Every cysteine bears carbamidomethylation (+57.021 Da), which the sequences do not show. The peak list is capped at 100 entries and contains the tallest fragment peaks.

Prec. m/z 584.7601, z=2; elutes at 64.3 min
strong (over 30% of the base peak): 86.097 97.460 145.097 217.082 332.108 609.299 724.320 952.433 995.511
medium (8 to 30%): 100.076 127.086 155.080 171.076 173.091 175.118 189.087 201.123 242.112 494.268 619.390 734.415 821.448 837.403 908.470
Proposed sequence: TDDIDDFTAR
Conf.: 0.99
Theoretical neutral mass: 1167.5044 Da
Error: +1.1 ppm
Bond coverage: 6 of 9
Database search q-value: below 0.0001
Source protein: J domain-containing protein (CHLRE_09g389550v5, A0A2K3DDL2)
Protein positions: 97-106
Neutral mass: 1167.506 Da
Order not shown by the fragments: T1-D2, F7-A9
Fragment matches: 175.12 -> y1, 494.27 -> y4, 609.30 -> y5, 724.32 -> y6, 837.40 -> y7, 952.43 -> y8, 217.08 -> b2, 332.11 -> b3, 189.09 -> a2, 145.10 -> int TA-28, 155.08 -> int TA-18, 173.09 -> int TA, 86.10 -> L/I immonium

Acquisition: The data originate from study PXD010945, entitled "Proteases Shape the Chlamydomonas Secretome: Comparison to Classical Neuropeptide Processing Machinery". The origin of the sample is Chlamydomonas reinhardtii. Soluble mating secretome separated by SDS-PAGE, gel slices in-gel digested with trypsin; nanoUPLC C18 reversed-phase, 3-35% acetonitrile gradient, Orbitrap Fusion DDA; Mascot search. Experimental condition: material: soluble secretome of mating gametes; extract: SDS-PAGE gel slice, tryptic digest. Enzyme: trypsin. The mass spectrometer used for acquisition was Orbitrap Fusion.